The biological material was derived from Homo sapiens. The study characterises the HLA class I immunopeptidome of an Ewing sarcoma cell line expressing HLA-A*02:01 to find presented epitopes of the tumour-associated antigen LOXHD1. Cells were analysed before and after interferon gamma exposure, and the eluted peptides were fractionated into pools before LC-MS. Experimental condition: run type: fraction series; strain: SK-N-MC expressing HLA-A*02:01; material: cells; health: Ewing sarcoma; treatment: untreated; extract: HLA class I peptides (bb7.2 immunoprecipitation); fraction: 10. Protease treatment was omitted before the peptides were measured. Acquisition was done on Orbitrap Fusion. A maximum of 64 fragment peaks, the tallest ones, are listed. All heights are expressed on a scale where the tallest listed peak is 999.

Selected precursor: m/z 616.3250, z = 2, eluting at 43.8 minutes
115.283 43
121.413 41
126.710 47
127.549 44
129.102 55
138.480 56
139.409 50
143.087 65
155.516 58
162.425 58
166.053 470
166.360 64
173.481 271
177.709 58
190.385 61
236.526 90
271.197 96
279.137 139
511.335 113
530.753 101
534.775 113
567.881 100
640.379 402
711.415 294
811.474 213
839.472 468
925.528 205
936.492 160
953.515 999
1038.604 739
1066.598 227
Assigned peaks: 166.053: y1 | 279.137: y2 | 511.335: b4 | 640.379: b5 | 711.415: b6 | 839.472: b7 | 953.515: b8 | 1066.598: b9 | 936.492: b8-NH3 | 811.474: a7 | 1038.604: a9
First choice: RILQEAQNLM[Oxidation]
Conf.: near certain
Also possible: none close
Modified residues: oxidation on M10
Molecular formula: C51H90N16O17S
Calculated monoisotopic mass: 1230.6391 Da
Precursor mass error: -2.9 ppm
Explained intensity: 72%
Cleavages seen: 6 of 9
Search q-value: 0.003
Protein's organism: Homo sapiens
Measured neutral mass: 1230.635 Da